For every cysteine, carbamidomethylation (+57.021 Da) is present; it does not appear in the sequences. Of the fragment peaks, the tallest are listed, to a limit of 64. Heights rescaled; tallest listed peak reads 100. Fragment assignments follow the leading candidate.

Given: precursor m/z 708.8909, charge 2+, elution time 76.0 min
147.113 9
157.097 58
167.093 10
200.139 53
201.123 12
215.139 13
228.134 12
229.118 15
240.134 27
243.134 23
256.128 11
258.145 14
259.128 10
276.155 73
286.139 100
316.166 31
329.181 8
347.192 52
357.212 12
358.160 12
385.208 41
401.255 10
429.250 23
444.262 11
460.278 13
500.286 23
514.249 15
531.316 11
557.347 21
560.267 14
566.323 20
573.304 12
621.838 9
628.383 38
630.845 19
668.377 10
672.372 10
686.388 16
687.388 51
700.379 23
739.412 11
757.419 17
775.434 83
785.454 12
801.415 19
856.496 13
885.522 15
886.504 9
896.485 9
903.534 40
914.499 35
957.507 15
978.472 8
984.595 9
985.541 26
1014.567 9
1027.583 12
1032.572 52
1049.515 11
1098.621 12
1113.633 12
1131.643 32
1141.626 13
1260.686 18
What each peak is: y(2) 276.155 | y(3) 347.192 | y(4) 460.278 | y(5) 531.316 | y(7) 775.434 | y(8) 903.534 | y(9) 1032.572 | y(10) 1131.643 | y(10)^2 566.323 | y(11) 1260.686 | y(11)^2 630.845 | b(1) 157.097 | b(2) 286.139 | b(3) 385.208 | b(4) 514.249 | b(8) 957.507 | b(10) 1141.626 | y(2)-NH3 259.128 | y(3)-H2O 329.181 | y(7)-H2O 757.419 | y(8)-H2O 885.522 | y(8)-NH3 886.504 | y(9)-H2O 1014.567 | y(10)-H2O 1113.633 | y(11)-H2O^2 621.838 | a(2) 258.145 | a(3) 357.212 | p-NH3^2 700.379 | internal-AK 200.139 | internal-EV-CO 201.123 | internal-EV 229.118 | internal-PFA 316.166 | internal-EVE 358.160 | internal-PFAI 429.250 | internal-KPFA 444.262 | internal-PFAIA 500.286 | internal-PFAIAK 628.383
Candidates:
* (carb)-IEVEKPFAIAKE [secure]
Modified residues: carbamylation on the N-terminus
Formula: C65H105N15O20
Precursor mass error: +0.9 ppm
Share of listed intensity explained: 70%
Backbone bonds with an ion: 9 of 11
Taxon: Homo sapiens
Observed mass: 1415.767 Da

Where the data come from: The biological material was derived from Homo sapiens. Recorded for this sample: strain: NB4; material: cells; medium: RPMI-1640; method: label-free nanoLC-MS/MS, Q Exactive, Top10 HCD. Fragmentation technique: HCD.